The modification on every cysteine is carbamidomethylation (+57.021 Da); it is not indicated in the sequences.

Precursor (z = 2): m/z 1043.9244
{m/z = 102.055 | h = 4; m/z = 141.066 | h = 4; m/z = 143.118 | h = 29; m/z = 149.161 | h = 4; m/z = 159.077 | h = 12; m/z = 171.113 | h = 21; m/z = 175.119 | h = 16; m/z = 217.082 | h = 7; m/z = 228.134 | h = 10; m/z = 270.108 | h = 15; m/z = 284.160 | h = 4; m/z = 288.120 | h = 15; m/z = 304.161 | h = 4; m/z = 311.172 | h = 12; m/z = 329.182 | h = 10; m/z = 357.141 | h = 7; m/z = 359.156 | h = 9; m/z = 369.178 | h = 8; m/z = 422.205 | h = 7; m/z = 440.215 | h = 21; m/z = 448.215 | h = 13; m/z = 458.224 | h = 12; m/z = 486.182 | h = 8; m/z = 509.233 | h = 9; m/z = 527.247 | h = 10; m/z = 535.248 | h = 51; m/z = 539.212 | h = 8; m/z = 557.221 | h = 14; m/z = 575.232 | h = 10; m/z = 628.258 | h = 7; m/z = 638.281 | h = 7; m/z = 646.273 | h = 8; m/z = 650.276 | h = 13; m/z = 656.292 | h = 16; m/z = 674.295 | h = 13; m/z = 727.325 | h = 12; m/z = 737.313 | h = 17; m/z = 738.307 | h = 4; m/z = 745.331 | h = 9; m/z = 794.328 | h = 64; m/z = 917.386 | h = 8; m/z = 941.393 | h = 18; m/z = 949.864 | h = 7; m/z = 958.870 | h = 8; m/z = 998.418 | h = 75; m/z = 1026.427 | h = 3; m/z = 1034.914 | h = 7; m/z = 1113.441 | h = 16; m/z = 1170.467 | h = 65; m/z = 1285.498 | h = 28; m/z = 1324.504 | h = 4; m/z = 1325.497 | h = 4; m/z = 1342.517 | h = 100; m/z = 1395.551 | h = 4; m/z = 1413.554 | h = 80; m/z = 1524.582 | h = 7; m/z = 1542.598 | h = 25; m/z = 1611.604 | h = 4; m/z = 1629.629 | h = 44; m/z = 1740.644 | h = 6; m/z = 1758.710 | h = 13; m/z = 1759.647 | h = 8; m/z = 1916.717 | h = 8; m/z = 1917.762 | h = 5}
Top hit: AVGTESEAGDGDGFGSDSGSER (confidence 99%)
Mass error: -0.8 ppm | Share of listed intensity explained: 88% | Bonds covered: 19 of 21 | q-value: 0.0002 | Source protein: Migration and invasion enhancer 1 (RCJMB04_26b22, Q5ZIH7) | Position in protein: 11-32 | Order taken from the database: A1-V2, G19-S20
Fragment annotation: 102.055 imm. E, 141.066 GT-H2O internal, 143.118 a2, 159.077 GT internal, 171.113 b2, 175.119 y1, 217.082 ES internal, 228.134 b3, 270.108 GTE-H2O internal, 288.120 GTE internal, 304.161 y2, 311.172 b4-H2O, 329.182 b4, 440.215 b5-H2O, 448.215 y4, 458.224 b5, 527.247 b6-H2O, 535.248 y5, 557.221 y11++, 650.276 y6, 656.292 b7-H2O, 674.295 b7, 727.325 b8-H2O, 737.313 y7, 745.331 b8, 794.328 y8, 917.386 b10, 941.393 y9, 949.864 y20-H2O++, 958.870 y20++, 998.418 y10, 1034.914 precursor-H2O++, 1113.441 y11, 1170.467 y12, 1285.498 y13, 1324.504 y14-H2O, 1325.497 y14-NH3, 1342.517 y14, 1395.551 y15-H2O, 1413.554 y15, 1524.582 y16-H2O, 1542.598 y16, 1611.604 y17-H2O, 1629.629 y17, 1740.644 y18-H2O, 1916.717 y20

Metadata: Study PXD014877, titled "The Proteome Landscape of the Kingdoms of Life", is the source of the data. Conditions of this sample: organism: Gallus gallus; fraction: high-pH fraction 7. The enzyme used for digestion was trypsin. Fragmentation by HCD; spectra measured on Q Exactive.